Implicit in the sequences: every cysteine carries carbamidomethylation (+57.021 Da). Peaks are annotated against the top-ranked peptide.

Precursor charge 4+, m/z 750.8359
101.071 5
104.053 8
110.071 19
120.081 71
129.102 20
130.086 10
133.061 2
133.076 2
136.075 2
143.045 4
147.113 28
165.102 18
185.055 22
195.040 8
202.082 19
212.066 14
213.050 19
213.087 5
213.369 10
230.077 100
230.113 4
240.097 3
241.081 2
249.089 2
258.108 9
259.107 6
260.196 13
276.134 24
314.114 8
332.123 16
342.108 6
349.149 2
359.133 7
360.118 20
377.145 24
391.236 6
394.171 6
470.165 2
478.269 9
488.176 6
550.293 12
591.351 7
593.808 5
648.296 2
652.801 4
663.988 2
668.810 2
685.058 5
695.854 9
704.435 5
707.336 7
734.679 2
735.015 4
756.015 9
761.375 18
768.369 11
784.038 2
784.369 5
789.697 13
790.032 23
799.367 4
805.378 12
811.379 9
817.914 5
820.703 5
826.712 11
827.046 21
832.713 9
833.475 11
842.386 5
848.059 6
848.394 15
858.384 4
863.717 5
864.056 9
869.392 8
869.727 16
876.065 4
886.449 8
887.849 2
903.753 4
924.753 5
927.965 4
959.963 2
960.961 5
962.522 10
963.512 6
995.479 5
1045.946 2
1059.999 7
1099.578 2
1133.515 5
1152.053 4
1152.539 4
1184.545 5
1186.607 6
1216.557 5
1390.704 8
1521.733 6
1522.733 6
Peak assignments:
| m/z | ion |
|---|---|
| 101.071 | immonium Q |
| 104.053 | immonium M |
| 110.071 | immonium H |
| 120.081 | immonium F |
| 129.102 | y1-H2O |
| 130.086 | y1-NH3 |
| 147.113 | y1 |
| 202.082 | a2 |
| 212.066 | b2-H2O |
| 213.050 | b2-NH3 |
| 230.077 | b2 |
| 230.113 | internal-QE-CO |
| 240.097 | internal-QE-H2O |
| 249.089 | internal-TM(+15.99) |
| 258.108 | internal-QE |
| 260.196 | y2 |
| 276.134 | internal-FQ |
| 349.149 | a3 |
| 359.133 | b3-H2O |
| 360.118 | b3-NH3 |
| 377.145 | b3 |
| 391.236 | y3 |
| 478.269 | y4 |
| 488.176 | b4-NH3 |
| 550.293 | y9²⁺ |
| 591.351 | y5 |
| 593.808 | y10²⁺ |
| 663.988 | y17³⁺ |
| 695.854 | y12²⁺ |
| 704.435 | y6 |
| 756.015 | y19³⁺ |
| 761.375 | y13²⁺ |
| 789.697 | y20³⁺ |
| 790.032 | y20³⁺ isotope |
| 817.914 | y14²⁺ |
| 832.713 | y21³⁺ |
| 833.475 | y7 |
| 886.449 | y15²⁺ |
| 927.965 | y16-CH4SO²⁺ |
| 959.963 | y16²⁺ |
| 962.522 | y8 |
| 995.479 | y17²⁺ |
| 1059.999 | y18²⁺ |
| 1099.578 | y9 |
| 1133.515 | y19²⁺ |
| 1186.607 | y10 |
| 1390.704 | y12 |
| 1521.733 | y13 |
| 1522.733 | y13 isotope |
Peptide: DNFQETM(+15.99)EAM(+15.99)HIMGFSHEEILSMLK, probability 0.99
Formula: C128H198N32O43S4; Monoisotopic mass: 2999.3173 Da; Precursor error: -0.9 ppm; Share of listed intensity explained: 65%; Bonds covered: 22 of 24; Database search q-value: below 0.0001; Protein: Myosin-10 (Myh10, Q61879); Taxon: Mus musculus; Measured neutral mass: 2999.314 Da

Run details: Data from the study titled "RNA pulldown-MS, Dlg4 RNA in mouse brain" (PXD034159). Species: Mus musculus. Sample details: material: brain lysate; extract: RNA pulldown eluate (biotin elution). Digestion: trypsin. Note that the instrument was Q Exactive HF.